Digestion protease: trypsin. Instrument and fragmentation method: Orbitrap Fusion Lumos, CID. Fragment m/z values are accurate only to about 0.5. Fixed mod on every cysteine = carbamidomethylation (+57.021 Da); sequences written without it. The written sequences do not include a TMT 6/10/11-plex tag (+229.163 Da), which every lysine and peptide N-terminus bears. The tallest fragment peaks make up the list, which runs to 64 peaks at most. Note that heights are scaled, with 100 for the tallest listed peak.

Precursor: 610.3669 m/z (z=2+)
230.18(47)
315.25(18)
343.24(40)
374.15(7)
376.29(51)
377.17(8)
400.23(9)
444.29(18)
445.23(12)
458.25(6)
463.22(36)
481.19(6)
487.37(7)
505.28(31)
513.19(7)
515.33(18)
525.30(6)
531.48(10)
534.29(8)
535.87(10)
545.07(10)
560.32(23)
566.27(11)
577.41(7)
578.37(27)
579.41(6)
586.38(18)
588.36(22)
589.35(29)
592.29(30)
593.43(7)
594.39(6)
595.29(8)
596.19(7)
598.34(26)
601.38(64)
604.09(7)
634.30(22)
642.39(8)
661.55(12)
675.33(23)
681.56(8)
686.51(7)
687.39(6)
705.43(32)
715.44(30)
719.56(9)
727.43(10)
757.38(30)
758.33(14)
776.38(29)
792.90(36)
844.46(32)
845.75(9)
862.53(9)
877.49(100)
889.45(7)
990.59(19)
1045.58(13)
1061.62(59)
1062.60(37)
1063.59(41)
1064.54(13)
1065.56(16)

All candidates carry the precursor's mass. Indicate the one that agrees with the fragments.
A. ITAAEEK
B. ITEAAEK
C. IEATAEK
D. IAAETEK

The peptide is ITAAEEK (A). Matched b and y ions by option: 12 for A, 8 for B, 6 for C and 6 for D.

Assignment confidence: 0.99
Peak assignments:
- a1+, 315.25
- b1+, 343.24
- y1+, 376.29
- y1+ isotope, 377.17
- b2+, 444.29
- y2+, 505.28
- b3+, 515.33
- b4+, 586.38
- precursor-H2O++, 601.38
- y3+, 634.30
- y4+, 705.43
- b5+, 715.44
- y5+, 776.38
- b6+, 844.46
- y6+, 877.49